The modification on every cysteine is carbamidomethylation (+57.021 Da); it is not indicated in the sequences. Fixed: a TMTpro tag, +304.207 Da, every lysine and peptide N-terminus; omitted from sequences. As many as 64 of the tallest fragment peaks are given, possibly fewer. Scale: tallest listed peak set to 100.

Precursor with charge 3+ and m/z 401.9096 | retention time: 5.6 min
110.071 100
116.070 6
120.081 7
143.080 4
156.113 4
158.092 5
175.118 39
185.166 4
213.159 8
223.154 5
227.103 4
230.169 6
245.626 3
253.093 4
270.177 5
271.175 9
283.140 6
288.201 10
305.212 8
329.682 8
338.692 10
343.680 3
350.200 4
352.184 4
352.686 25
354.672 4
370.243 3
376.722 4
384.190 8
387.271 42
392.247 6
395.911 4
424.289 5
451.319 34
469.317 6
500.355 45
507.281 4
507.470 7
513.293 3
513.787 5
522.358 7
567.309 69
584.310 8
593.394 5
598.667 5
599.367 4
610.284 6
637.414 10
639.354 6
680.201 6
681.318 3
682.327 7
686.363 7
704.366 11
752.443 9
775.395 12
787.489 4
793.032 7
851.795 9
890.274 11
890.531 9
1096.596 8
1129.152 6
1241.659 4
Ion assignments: {"110.071": "imm(H)", "120.081": "imm(F)", "158.092": "y1-NH3", "175.118": "y1", "185.166": "int(LV-CO)", "213.159": "int(LV)", "253.093": "int(DH)", "271.175": "y2-NH3", "288.201": "y2", "305.212": "intact tag", "343.680": "b3-H2O²⁺", "352.686": "b3²⁺", "370.243": "y3-NH3", "376.722": "y6²⁺", "387.271": "y3", "395.911": "precursor-H2O³⁺", "424.289": "a1", "500.355": "y4", "567.309": "b2", "637.414": "y5", "686.363": "b3-H2O", "704.366": "b3", "752.443": "y6"}
Top hit: FDHLVLR (confident, 99%)
Molecular formula: C50[13C]7H91N13[15N]2O13 | Cleavages seen: 6 of 6 | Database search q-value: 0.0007 | Source protein: Whirlin (WHRN, Q9P202) | Protein positions: 491-497

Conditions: Organism(s): Homo sapiens. The digestion used trypsin. For these measurements the instrument was Orbitrap Astral and fragmentation was done by HCD.